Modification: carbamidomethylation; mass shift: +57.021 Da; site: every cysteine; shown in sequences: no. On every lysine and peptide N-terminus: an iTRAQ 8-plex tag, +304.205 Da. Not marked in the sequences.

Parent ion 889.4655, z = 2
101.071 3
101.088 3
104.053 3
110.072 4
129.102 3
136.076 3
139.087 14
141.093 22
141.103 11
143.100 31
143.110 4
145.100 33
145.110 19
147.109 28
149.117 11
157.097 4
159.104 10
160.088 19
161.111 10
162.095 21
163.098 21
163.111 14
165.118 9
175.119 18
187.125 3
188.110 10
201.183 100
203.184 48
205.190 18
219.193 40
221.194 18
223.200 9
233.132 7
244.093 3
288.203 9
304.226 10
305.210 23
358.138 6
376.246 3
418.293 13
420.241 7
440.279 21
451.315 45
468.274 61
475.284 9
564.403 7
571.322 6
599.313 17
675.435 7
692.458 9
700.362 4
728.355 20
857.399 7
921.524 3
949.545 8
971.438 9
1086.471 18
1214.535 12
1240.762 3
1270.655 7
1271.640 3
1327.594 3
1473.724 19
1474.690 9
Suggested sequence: YMEENDQLK [very high]
Mods: only the fixed ones
Precursor mass error: -0.7 ppm
Explained intensity: 30%
Backbone bonds with an ion: 8 of 8
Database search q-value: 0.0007
Protein match: B-cell receptor-associated protein 31 (BCAP31, P51572)
Taxon: Homo sapiens
Observed mass: 1776.916 Da
Residues whose order the peaks leave open: none
Peak annotations:
m/z 468.27: b1
m/z 451.32: y1
m/z 305.21: cleaved tag
m/z 440.28: a1
m/z 728.36: b3
m/z 1086.47: b6
m/z 599.31: b2
m/z 1214.54: b7
m/z 971.44: b5
m/z 692.46: y3
m/z 564.40: y2
m/z 675.44: y3-17
m/z 857.40: b4
m/z 571.32: a2
m/z 700.36: a3
m/z 136.08: imm(Y)
m/z 921.52: y5
m/z 101.07: imm(Q)
m/z 1327.59: b8
m/z 104.05: imm(M)

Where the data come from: The sample comes from Homo sapiens. The proteins were cleaved with trypsin. The measurements were made on Q Exactive.